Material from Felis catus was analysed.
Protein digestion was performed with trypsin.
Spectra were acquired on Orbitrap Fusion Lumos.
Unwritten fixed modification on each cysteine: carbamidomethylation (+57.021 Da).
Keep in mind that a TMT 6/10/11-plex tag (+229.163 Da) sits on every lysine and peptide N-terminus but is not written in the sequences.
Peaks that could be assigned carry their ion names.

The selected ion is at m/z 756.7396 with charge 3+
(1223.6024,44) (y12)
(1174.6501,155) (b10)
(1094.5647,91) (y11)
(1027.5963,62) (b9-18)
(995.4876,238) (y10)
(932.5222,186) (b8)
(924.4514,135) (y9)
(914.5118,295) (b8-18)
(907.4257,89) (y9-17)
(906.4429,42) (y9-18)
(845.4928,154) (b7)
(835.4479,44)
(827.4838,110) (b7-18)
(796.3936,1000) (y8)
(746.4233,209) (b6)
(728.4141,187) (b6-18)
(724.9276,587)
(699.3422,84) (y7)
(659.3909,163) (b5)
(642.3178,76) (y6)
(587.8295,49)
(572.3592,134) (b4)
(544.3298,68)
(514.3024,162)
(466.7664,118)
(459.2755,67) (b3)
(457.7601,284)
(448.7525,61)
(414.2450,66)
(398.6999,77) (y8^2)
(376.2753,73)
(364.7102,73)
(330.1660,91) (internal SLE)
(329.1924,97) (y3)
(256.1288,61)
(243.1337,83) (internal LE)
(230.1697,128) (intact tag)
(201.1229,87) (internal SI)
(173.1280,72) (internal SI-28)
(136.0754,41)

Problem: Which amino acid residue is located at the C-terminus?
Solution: Arginine (R)

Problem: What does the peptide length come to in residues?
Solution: 21 residues long.

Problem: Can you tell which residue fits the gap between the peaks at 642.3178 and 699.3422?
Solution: The peaks are 57.0244 apart, matching glycine (G) with residue mass 57.0215.

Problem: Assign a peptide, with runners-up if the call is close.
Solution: AASISSVSLEVAQPGPSEGPR (0.99)

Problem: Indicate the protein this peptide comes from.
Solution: Heparan sulfate proteoglycan 2 (HSPG2, A0ABI8AJX6), residues 1520 to 1540.

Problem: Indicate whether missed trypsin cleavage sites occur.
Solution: Zero.

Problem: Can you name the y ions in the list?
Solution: y3, y6, y7, y8, y9, y10, y11 and y12.